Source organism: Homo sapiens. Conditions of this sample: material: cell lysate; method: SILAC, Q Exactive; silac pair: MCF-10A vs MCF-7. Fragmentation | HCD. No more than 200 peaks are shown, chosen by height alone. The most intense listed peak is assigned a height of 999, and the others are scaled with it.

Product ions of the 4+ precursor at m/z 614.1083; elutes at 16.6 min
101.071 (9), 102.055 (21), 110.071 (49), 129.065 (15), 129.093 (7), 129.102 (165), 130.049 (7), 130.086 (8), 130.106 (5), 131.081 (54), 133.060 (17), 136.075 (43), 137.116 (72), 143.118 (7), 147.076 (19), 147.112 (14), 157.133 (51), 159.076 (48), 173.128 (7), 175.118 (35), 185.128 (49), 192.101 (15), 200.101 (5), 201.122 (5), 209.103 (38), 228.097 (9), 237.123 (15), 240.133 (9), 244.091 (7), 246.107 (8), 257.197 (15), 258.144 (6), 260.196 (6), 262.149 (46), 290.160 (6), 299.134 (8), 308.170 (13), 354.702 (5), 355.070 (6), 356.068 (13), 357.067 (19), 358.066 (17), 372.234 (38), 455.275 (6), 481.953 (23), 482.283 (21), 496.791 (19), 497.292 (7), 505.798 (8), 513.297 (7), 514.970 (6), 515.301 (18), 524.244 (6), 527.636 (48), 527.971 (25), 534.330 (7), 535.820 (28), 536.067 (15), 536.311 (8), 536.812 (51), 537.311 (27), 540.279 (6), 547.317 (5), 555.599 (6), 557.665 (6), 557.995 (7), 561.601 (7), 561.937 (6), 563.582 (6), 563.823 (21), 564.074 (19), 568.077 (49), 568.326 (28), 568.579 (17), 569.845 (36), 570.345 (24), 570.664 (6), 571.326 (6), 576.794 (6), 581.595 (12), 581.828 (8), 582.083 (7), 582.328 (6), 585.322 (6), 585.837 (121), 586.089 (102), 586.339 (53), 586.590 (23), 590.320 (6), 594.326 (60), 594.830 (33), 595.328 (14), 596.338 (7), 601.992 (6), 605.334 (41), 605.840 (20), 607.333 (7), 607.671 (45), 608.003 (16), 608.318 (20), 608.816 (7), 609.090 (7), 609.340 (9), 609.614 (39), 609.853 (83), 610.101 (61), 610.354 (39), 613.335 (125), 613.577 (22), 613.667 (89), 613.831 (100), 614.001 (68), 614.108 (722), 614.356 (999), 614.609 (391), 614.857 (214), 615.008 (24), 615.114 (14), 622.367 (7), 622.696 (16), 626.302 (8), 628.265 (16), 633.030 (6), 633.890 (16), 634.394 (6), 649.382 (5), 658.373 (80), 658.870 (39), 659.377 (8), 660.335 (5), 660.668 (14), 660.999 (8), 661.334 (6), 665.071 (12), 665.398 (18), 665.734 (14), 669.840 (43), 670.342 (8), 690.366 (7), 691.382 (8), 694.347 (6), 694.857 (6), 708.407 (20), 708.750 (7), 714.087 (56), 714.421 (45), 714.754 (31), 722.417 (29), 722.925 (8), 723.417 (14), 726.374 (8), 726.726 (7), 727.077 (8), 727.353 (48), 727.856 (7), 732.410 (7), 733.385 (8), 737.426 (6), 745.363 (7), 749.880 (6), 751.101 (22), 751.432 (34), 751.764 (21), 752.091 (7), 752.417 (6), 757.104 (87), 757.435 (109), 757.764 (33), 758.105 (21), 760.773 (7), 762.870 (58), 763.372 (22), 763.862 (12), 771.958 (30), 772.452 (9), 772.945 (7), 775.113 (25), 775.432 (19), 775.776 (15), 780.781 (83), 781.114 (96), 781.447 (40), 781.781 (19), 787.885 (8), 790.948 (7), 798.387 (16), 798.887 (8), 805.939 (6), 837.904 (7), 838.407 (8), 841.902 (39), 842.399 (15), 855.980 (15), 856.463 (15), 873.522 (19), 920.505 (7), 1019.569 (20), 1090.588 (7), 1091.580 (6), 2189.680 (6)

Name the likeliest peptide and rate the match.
{"IAEFKRKHKKDISENKRAVR": "99%"}

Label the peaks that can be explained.
immonium E 102.055, immonium H 110.071, a2 157.133, y1 175.118, b2 185.128, y6(2+) 372.234, y12(3+) 481.953, y12(3+) isotope 482.283, b8-H2O(2+) 496.791, b8-H2O(2+) isotope 497.292, b8(2+) 505.798, y13(3+) 527.636, y13(3+) isotope 527.971, y17(4+) 535.820, y17(4+) isotope 536.067, y9(2+) 536.812, y9(2+) isotope 537.311, y18(4+) 568.077, y18(4+) isotope 568.326, y18(4+) 2nd isotope 568.579, b9(2+) 569.845, b9(2+) isotope 570.345, b5-H2O 571.326, y10-H2O(2+) 585.322, y19(4+) 585.837, y19(4+) isotope 586.089, y19(4+) 2nd isotope 586.339, y19(4+) 3rd isotope 586.590, y10(2+) 594.326, y10(2+) isotope 594.830, y10(2+) 2nd isotope 595.328, prec-NH3(4+) 609.853, prec-NH3(4+) isotope 610.101, prec-NH3(4+) 2nd isotope 610.354, prec(4+) 614.108, prec(4+) isotope 614.356, prec(4+) 2nd isotope 614.609, prec(4+) 3rd isotope 614.857, y15(3+) 622.367, y15(3+) isotope 622.696, b10(2+) 633.890, b10(2+) isotope 634.394, y11(2+) 658.373, y11(2+) isotope 658.870, y11(2+) 2nd isotope 659.377, y16(3+) 665.071, y17(3+) 714.087, y17(3+) isotope 714.421, y17(3+) 2nd isotope 714.754, y12(2+) 722.417, y12(2+) isotope 722.925, y18(3+) 757.104, y18(3+) isotope 757.435, y18(3+) 2nd isotope 757.764, y18(3+) 3rd isotope 758.105, y19(3+) 780.781, y19(3+) isotope 781.114, y19(3+) 2nd isotope 781.447, y19(3+) 3rd isotope 781.781, y13(2+) 790.948, b14(2+) 855.980, b7 873.522